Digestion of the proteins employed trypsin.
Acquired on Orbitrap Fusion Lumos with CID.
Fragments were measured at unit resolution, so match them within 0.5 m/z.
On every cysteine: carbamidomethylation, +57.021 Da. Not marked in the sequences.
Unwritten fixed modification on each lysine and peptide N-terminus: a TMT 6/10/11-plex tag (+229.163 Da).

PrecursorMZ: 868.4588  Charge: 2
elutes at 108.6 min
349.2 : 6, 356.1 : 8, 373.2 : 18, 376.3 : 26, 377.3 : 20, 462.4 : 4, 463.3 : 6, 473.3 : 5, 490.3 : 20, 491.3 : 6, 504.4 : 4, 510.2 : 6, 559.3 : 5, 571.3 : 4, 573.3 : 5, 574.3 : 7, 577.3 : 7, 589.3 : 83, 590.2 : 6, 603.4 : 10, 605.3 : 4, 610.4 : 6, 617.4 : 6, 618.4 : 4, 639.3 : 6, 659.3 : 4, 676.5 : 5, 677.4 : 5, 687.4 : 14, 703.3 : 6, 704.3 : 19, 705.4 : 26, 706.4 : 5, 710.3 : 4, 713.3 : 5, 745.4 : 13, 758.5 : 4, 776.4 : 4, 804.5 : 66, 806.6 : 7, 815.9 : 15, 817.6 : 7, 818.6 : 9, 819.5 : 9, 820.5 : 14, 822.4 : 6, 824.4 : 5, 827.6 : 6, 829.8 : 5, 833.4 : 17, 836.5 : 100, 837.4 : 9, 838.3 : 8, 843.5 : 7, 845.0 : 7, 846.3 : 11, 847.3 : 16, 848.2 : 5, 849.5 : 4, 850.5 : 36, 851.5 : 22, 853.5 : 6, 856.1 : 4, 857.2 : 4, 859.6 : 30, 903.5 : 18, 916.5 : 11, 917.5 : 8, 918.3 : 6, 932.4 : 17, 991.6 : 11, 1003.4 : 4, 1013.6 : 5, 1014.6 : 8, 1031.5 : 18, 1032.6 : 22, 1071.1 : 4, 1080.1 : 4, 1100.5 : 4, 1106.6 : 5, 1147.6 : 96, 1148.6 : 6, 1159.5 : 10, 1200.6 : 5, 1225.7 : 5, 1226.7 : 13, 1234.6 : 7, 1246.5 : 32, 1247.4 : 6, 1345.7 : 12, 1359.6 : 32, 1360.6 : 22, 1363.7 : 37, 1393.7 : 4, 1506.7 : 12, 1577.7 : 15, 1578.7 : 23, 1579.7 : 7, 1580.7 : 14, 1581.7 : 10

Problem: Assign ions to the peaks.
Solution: y3+ 373.2 | y5+ 589.3 | y6+ 704.3 | y7+ 833.4 | y8+ 932.4 | y9+ 1031.5 | y10+ 1159.5 | y11+ 1246.5 | y12+ 1359.6 | b1+ 377.3 | b2+ 490.3 | b3+ 577.3 | b4+ 705.4 | b5+ 804.5 | b6+ 903.5 | b7+ 1032.6 | b8+ 1147.6 | b9+ 1234.6 | b10+ 1363.7 | y3-NH3+ 356.1 | b3-H2O+ 559.3 | b4-H2O+ 687.4 | b7-H2O+ 1014.6 | b10-H2O+ 1345.7 | a1+ 349.2 | a2+ 462.4 | a5+ 776.4 | prec-H2O++ 859.6 | b2+ iso1 491.3 | y5+ iso1 590.2 | b4+ iso1 706.4 | b8+ iso1 1148.6 | y11+ iso1 1247.4 | y12+ iso1 1360.6

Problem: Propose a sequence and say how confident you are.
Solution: {"FLSQVVEDSEPTR": 0.99}

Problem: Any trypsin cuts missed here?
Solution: Count: 0.

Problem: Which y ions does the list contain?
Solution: y3, y5, y6, y7, y8, y9, y10, y11 and y12.

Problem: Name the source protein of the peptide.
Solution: Centrosomal protein of 162 kDa (CEP162, Q5TB80), residues 768 to 780.